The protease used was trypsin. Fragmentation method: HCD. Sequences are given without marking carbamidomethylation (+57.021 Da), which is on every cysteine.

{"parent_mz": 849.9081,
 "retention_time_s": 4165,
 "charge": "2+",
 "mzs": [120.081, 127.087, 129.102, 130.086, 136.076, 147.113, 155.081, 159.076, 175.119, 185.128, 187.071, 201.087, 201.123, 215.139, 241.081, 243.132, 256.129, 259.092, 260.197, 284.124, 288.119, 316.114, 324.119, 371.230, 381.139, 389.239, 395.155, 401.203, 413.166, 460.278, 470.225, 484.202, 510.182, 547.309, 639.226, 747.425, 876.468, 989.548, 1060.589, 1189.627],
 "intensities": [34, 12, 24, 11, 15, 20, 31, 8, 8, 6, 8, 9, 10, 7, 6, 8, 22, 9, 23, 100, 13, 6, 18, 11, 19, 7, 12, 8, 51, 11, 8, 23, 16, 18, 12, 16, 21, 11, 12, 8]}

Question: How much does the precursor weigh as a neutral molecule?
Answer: Take the m/z, subtract 1.00728, multiply what remains by 2, and you get 1697.802 Da.

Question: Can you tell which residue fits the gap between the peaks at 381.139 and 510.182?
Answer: The residue matching the gap of 129.043 is glutamate (E), residue mass 129.043.

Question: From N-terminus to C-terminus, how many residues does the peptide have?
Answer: It has 16 residues.

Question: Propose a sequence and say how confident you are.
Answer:
* [Gln->pyro-Glu]-QDPGEEAIESLSAELK, 99%

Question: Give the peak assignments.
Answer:
* 129.10 = y1-H2O+
* 130.09 = y1-NH3+
* 147.11 = y1+
* 260.20 = y2+
* 284.12 = internal PGE
* 288.12 = internal SAE
* 316.11 = internal GEE
* 324.12 = b3+
* 371.23 = y3-H2O+
* 381.14 = b4+
* 389.24 = y3+
* 401.20 = internal AIES
* 413.17 = internal PGEE
* 460.28 = y4+
* 484.20 = internal PGEEA
* 510.18 = b5+
* 547.31 = y5+
* 639.23 = b6+
* 747.43 = y7+
* 876.47 = y8+
* 989.55 = y9+
* 1060.59 = y10+
* 1189.63 = y11+

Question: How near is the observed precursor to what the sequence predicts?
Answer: We calculate m/z 849.9071, so the error is +1.2 ppm.